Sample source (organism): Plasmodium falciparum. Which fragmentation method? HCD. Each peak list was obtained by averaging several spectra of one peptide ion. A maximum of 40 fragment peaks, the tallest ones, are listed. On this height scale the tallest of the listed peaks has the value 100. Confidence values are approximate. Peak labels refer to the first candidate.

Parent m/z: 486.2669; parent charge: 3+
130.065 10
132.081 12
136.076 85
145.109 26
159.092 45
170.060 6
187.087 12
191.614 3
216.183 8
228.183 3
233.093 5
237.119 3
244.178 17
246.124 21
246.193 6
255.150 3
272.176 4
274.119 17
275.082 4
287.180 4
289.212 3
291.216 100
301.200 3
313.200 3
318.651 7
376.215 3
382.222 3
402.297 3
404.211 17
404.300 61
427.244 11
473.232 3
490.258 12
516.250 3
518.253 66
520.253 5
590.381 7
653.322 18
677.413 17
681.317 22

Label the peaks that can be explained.
mz,ion
291.216,y1+
404.300,y2+
590.381,y3+
677.413,y4+
244.178,b1+
404.211,b2+
518.253,b3+
681.317,b4+
287.180,y3-NH3++
216.183,a1+
376.215,a2+
490.258,a3+
653.322,a4+
246.124,internal SW-CO
274.119,internal SW
275.082,internal C(+57.02)N
136.076,immonium Y
159.092,immonium W
145.109,intact tag

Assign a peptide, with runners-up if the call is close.
(+144.10)-VC(+57.02)NYVSWIK(+144.10)
Estimated confidence: 0.99
Other candidates: none

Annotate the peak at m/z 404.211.
The peak at m/z 404.211 belongs to b2+, i.e. the first 2 residues (VC), charge 1+.

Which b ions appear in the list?
b1, b2, b3 and b4.